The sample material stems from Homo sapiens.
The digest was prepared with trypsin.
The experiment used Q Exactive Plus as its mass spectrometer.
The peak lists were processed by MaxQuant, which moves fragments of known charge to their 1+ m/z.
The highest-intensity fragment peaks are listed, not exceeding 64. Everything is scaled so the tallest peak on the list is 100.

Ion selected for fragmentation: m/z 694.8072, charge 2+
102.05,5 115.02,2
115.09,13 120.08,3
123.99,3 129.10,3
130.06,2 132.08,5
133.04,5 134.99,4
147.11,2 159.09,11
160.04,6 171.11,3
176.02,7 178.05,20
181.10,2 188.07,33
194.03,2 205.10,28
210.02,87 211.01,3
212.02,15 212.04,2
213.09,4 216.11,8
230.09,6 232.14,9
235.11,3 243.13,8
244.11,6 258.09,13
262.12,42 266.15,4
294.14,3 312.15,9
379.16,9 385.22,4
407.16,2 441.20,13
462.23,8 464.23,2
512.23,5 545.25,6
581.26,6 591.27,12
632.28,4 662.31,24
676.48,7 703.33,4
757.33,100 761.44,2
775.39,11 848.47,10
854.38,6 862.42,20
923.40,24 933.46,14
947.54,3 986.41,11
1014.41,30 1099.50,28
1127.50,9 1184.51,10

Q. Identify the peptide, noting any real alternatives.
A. LRDC(+57.02)PDPC(+57.02)IGW
How sure: confident, 99%
Runners-up: none in contention

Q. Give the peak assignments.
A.
133.04 → imm(C(cam))
159.09 → imm(W)
205.10 → y(1)
244.11 → y(2)-H2O
262.12 → y(2)
379.16 → b(6)(2+)
385.22 → b(3)
545.25 → b(4)
632.28 → y(5)
757.33 → b(6)
854.38 → b(7)
986.41 → a(8)
1014.41 → b(8)
1099.50 → a(9)
1127.50 → b(9)
1184.51 → b(10)

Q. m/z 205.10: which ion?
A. m/z 205.10 is labelled y(1), which refers to the last residue (W), charge 1+.